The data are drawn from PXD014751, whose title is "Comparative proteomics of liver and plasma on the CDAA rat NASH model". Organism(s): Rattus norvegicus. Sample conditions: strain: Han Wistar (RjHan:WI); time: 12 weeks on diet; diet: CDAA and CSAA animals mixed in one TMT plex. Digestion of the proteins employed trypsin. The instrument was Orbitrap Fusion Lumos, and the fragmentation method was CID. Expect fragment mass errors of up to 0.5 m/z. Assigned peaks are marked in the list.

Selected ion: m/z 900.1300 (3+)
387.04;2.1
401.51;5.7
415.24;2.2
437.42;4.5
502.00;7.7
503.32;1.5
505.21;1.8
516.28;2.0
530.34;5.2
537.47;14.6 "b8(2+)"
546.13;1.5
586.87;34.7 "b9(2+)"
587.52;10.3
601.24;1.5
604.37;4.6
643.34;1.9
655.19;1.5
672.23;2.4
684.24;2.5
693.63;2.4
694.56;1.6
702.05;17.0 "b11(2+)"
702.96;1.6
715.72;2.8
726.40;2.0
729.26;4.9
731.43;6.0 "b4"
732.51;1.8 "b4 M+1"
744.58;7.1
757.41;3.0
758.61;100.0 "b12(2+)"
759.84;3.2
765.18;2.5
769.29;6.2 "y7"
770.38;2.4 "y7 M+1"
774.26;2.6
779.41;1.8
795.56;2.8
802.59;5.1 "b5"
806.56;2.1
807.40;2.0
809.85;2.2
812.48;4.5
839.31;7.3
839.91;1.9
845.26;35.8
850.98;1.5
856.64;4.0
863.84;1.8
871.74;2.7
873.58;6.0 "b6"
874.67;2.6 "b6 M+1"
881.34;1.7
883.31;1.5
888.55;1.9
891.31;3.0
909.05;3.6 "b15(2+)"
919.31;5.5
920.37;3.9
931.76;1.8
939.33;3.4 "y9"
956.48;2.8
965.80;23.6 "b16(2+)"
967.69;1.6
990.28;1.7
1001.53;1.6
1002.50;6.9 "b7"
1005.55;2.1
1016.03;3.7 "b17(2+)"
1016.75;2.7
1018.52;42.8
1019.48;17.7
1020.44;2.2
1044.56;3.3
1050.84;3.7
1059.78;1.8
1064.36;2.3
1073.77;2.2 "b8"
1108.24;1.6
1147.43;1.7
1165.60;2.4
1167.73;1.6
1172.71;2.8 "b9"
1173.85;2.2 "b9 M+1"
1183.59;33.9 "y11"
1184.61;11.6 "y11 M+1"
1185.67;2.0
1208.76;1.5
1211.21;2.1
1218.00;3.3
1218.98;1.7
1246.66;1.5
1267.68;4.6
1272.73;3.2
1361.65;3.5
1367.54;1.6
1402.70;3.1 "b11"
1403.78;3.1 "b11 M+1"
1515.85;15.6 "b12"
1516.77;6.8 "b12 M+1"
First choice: (+229.16)-QFLLAAEAVDDIPFGITSNSDVF
Match confidence: 90%
Modified residues: a TMT 6/10/11-plex tag on the N-terminus
Calculated monoisotopic mass: 2697.3741 Da
Precursor mass error: -2.2 ppm
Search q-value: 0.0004
Protein's organism: Rattus norvegicus
Specificity: one end was not made by the enzyme
Residues whose order the peaks leave open: Q1-L4, P13-F14, S18-F23